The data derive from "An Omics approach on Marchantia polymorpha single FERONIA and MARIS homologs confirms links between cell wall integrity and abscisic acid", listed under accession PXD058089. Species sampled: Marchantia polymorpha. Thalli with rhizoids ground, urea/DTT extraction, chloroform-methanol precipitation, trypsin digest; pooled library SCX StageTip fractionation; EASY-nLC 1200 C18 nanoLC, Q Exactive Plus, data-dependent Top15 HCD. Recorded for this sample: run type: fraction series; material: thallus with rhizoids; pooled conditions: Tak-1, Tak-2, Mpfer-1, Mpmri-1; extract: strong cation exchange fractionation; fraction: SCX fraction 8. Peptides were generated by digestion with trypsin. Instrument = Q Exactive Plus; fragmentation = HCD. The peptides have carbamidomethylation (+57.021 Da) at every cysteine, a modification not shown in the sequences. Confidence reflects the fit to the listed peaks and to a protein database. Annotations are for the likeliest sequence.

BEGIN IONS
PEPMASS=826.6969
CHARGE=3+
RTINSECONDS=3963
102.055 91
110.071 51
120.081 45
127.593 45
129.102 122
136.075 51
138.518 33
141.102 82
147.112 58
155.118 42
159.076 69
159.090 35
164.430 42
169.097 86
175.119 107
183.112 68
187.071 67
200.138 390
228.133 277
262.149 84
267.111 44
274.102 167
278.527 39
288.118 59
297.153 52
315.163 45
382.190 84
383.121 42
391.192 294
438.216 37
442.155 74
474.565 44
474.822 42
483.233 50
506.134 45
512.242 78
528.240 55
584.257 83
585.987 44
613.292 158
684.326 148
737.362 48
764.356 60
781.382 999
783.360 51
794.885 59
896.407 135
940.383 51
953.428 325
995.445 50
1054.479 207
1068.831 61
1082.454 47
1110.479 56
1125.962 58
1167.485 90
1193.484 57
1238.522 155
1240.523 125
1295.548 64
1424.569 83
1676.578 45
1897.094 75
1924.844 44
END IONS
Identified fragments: 175.119 -> y1 | 262.149 -> y2 | 512.242 -> y4 | 613.292 -> y5 | 684.326 -> y6 | 781.382 -> y7 | 391.192 -> y7++ | 896.407 -> y8 | 953.428 -> y9 | 1054.479 -> y10 | 1240.523 -> y12 | 1082.454 -> y20++ | 1125.962 -> y21++ | 228.133 -> b2 | 315.163 -> b3 | 737.362 -> b6 | 995.445 -> b8 | 1110.479 -> b9 | 1167.485 -> b10 | 584.257 -> b10++ | 1238.522 -> b11 | 1295.548 -> b12 | 1424.569 -> b13 | 764.356 -> y7-NH3 | 382.190 -> y7-H2O++ | 297.153 -> b3-H2O | 483.233 -> b4-H2O | 200.138 -> a2 | 141.102 -> internal PA-CO | 159.076 -> internal TG | 169.097 -> internal PA | 187.071 -> internal GE | 274.102 -> internal TGD | 288.118 -> internal GET | 102.055 -> E immonium | 110.071 -> H immonium | 136.075 -> Y immonium | 159.090 -> W immonium
Proposed peptide: NLSWVHEEDGAGETGDPATSYSR (confidence 0.99)
Precursor mass error: -1.7 ppm; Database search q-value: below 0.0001; Measured neutral mass: 2477.069 Da; Residues the ladder does not order: N1-L2, W4-H6, S20-Y21